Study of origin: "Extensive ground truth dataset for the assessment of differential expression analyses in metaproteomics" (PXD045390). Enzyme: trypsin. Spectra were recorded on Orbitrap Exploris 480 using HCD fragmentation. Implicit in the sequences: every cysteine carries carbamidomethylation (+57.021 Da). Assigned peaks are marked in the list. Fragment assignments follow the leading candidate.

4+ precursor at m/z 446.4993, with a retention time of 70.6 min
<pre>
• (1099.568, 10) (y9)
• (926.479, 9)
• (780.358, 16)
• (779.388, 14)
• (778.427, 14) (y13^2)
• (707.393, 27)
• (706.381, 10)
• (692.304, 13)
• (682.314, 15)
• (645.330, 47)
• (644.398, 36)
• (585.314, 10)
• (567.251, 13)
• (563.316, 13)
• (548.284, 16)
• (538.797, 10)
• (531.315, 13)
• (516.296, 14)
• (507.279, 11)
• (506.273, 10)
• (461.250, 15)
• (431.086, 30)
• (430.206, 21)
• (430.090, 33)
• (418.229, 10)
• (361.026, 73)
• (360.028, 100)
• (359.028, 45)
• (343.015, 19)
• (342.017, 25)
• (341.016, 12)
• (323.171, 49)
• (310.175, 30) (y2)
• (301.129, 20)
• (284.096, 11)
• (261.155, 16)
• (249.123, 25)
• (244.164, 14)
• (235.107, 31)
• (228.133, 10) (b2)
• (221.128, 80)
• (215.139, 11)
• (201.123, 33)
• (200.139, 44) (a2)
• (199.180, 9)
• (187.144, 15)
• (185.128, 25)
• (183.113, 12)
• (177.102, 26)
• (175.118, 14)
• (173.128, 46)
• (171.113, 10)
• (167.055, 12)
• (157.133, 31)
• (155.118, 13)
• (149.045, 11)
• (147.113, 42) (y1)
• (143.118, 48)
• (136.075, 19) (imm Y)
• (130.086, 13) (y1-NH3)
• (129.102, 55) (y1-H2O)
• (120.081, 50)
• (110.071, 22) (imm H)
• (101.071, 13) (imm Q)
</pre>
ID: NITVQKPDIIHVDYK (prob. 90%)
Modifications: none | Mass error: +0.3 ppm | Explained intensity: 17% | Stretches of unproven order: N1-I2, T3-K6, P7-D13